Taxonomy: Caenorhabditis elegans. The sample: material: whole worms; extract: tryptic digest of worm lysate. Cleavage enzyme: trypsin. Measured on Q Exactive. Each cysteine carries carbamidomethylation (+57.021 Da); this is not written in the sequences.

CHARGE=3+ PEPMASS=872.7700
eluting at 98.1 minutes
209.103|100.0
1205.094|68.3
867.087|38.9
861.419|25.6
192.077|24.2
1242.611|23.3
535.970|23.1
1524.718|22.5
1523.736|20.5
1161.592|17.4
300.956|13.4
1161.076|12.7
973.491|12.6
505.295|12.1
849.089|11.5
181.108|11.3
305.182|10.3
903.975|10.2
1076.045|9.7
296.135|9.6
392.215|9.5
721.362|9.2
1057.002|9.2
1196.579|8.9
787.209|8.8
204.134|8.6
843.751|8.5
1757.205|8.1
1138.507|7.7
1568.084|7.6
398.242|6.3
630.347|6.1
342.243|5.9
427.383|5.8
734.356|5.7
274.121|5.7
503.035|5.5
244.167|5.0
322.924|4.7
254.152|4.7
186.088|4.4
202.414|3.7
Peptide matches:
#1 AHSTADNILAVGSHGSTYITDISTGK | highly likely, 90%
Formula: C111H178N32O41; Calculated monoisotopic mass: 2615.2827 Da; Mass error: +2.1 ppm; Bond coverage: 11 of 25; Source protein: Coronin-7 (pod-1, K8ESK9); Position in protein: 180-205; Organism: Caenorhabditis elegans; Precursor neutral mass: 2615.288 Da
What each peak is: b2 at 209.103, precursor-17^3 at 867.087, y12 at 1242.611, y15 at 1523.736, y23^2 at 1161.076, y5 at 505.295, y25^3 at 849.089, a2 at 181.108, y3 at 305.182, y18^2 at 903.975, b3 at 296.135, y4 at 392.215, y7 at 721.362, y2 at 204.134